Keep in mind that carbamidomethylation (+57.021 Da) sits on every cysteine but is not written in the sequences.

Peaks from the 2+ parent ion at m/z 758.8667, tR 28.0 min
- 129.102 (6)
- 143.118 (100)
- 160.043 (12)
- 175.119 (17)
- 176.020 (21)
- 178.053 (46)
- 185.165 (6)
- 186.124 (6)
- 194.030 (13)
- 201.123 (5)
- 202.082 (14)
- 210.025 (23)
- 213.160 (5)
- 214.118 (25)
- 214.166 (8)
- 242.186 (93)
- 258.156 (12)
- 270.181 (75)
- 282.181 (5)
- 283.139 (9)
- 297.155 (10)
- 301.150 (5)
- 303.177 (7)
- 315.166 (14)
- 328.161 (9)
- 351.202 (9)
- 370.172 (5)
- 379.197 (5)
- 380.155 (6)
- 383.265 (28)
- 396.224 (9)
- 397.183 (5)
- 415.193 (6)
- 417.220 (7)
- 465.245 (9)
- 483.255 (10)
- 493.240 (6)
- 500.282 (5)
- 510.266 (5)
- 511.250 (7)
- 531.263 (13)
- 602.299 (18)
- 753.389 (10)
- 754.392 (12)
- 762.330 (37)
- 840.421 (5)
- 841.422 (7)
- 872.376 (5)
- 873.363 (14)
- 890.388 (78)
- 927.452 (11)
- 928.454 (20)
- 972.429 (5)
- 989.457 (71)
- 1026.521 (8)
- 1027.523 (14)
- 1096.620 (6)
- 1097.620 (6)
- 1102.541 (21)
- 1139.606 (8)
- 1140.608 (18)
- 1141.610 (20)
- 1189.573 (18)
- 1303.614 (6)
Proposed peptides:
1) GGVNSLVQCANNQR (prob. 0.99)
Chemical formula: C59H101N23O22S | Calculated mass: 1515.7212 Da | Error: -1.6 ppm | Bonds covered: 11 of 13
Labelled peaks: y1 +R = 175.119, y2 +Q = 303.177, y3 +N = 417.220, y4 +N = 531.263, y5 +A = 602.299, y6 +C = 762.330, y7 +Q = 890.388, y8 +V = 989.457, y9 +L = 1102.541, y10 +S = 1189.573, y11 +N = 1303.614, b3 +GGV = 214.118, b4 +N = 328.161, b5 +S = 415.193, y7-NH3 = 873.363, y8-NH3 = 972.429, b5-H2O = 397.183, b6-H2O = 510.266, b6-NH3 = 511.250, a3 = 186.124, VNS-H2O internal = 283.139, NSL-H2O internal = 297.155, VNS internal = 301.150, NSL internal = 315.166

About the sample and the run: The sample is from Macrostomum lignano. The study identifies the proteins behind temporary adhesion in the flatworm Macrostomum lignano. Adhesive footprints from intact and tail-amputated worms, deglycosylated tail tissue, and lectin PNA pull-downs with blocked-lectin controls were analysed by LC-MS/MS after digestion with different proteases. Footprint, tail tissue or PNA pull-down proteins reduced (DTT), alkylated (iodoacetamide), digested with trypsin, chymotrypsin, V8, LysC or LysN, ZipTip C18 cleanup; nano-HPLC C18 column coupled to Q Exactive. Experimental condition: strain: DV1; material: adhesive footprints. Proteins were subjected to digestion with trypsin. Measured on Q Exactive (HCD).